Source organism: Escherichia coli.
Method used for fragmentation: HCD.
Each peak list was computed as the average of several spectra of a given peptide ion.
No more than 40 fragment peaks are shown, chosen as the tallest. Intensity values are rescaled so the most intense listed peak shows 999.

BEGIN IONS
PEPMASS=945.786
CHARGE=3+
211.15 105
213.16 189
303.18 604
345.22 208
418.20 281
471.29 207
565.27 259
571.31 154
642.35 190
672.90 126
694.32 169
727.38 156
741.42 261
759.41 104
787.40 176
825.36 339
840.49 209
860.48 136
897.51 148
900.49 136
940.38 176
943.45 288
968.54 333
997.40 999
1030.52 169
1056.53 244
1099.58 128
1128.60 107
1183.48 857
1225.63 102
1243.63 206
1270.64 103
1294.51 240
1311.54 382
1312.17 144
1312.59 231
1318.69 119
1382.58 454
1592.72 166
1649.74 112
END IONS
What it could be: {"DDIKVAVVGAMSGPIAQWGDMEFN(+0.98)GAR": "99%"}
Share of listed intensity explained: 71% | Cleavages seen: 19 of 26 | Source protein: Leucine-specific-binding protein (livK, P04816) | Residues: 24-50 | Stretches of unproven order: D1-V5, P14-I15, G25-R27
Explained peaks: int PI (211.15) | y3 (303.18) | y4 (418.20) | y5 (565.27) | b5 (571.31) | b6 (642.35) | y6 (694.32) | b7 (741.42) | y7 (825.36) | b8 (840.49) | b9 (897.51) | y8 (940.38) | b10 (968.54) | y9 (997.40) | b11 (1099.58) | y10 (1183.48) | b13-H2O (1225.63) | b13 (1243.63) | y11-NH3 (1294.51) | y11 (1311.54) | y12 (1382.58) | y14 (1592.72) | y15 (1649.74)